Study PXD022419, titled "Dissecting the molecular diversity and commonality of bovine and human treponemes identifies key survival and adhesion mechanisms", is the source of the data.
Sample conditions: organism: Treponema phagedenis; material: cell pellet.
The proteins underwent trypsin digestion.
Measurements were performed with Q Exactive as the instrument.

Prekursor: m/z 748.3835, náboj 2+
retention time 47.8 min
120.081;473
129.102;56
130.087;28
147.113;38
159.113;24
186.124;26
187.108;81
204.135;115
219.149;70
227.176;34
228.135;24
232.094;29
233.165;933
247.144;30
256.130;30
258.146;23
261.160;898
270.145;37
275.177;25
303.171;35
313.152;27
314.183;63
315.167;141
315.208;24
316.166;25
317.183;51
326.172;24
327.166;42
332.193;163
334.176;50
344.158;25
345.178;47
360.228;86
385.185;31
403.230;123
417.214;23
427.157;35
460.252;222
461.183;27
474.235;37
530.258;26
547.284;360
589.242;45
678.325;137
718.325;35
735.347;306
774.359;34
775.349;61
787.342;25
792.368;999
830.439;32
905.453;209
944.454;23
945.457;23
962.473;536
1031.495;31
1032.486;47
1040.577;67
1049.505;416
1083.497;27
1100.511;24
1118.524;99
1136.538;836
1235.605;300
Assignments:
  147.113 y1 +K
  204.135 y2 +G
  332.193 y3 +Q
  403.230 y4 +A
  460.252 y5 +G
  547.284 y6 +S
  678.325 y7 +M
  735.347 y8 +G
  792.368 y9 +G
  905.453 y10 +L
  962.473 y11 +G
  1049.505 y12 +S
  1136.538 y13 +S
  1235.605 y14 +V
  261.160 b2 +LF
  360.228 b3 +V
  129.102 y1-H2O
  130.087 y1-NH3
  186.124 y2-H2O
  187.108 y2-NH3
  314.183 y3-H2O
  315.167 y3-NH3
  530.258 y6-NH3
  718.325 y8-NH3
  774.359 y9-H2O
  775.349 y9-NH3
  1031.495 y12-H2O
  1032.486 y12-NH3
  1118.524 y13-H2O
  233.165 a2
  219.149 internal FV-CO
  228.135 internal GLG
  232.094 internal SSG
  247.144 internal FV
  258.146 internal SGL
  316.166 internal FVS-H2O
  334.176 internal FVS
  344.158 internal SGAQ
  345.178 internal SSGL
  120.081 Imm-F
Rank 1: LFVSSGLGGMSGAQGK
Chance of being right: 99%
Mods: none
Matched intensity: 91%
Protein: Urocanate hydratase (hutU, A0AAE6M8N8)
Position in protein: 238-253
Measured neutral mass: 1494.752 Da